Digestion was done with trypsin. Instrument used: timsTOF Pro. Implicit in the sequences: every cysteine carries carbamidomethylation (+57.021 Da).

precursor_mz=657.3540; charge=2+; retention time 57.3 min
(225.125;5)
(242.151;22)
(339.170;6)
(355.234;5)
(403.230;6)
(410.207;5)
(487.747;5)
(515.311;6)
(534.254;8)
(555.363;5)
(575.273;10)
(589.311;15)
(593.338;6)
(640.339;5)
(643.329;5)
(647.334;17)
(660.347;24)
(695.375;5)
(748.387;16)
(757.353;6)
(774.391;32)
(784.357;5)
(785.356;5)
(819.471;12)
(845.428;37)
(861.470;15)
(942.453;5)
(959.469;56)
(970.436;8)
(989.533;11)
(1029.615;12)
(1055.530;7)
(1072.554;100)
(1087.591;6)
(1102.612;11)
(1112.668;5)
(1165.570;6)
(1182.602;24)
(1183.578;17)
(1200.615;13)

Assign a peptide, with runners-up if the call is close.
IQLNANAWIDR 0.99

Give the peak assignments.
1072.55 y9
959.47 y8
845.43 y7
774.39 y6
1182.60 y10-H2O
660.35 y5
242.15 b2
1183.58 y10-NH3
589.31 y4
1200.62 y10
1055.53 y9-NH3
403.23 y3
355.23 b3
225.13 b2-NH3
942.45 y8-NH3

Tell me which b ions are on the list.
b2 and b3.